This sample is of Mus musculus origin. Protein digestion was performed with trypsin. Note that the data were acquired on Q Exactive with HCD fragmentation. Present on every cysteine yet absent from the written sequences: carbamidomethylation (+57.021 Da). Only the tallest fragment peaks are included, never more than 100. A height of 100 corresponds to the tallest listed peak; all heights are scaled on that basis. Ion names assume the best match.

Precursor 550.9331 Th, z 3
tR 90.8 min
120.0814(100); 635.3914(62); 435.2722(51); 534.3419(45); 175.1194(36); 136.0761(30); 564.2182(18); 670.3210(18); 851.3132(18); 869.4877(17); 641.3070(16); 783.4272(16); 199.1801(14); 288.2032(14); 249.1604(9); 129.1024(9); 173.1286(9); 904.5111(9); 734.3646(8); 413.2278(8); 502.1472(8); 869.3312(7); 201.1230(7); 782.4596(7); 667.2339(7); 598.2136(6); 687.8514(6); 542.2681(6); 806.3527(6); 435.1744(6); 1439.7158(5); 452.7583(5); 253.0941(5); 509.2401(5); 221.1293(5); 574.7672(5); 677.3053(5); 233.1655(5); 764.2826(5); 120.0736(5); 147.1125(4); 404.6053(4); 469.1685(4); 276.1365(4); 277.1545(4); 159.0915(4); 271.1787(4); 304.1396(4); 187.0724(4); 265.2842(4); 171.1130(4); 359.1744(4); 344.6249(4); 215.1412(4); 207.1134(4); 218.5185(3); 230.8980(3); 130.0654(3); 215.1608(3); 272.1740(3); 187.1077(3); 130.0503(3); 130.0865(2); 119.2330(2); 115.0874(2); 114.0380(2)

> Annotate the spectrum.
y1+ 175.1194
y2+ 288.2032
y3+ 435.2722
y4+ 534.3419
y5+ 635.3914
y6+ 782.4596
y7+ 869.4877
b8+ 869.3312
b8++ 435.1744
y2-NH3+ 271.1787
b3-H2O+ 304.1396
b7-H2O+ 764.2826
b8-H2O+ 851.3132
int(TV-CO) 173.1286
int(TV) 201.1230
int(HD) 253.0941
int(HDDT) 469.1685
immonium F 120.0814

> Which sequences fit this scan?
SPHDDTESFTVFLR
Probability correct: 0.99

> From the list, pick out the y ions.
y1, y2, y3, y4, y5, y6 and y7.

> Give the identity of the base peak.
Ion immonium F is the peak at m/z 120.0814: the immonium ion of phenylalanine.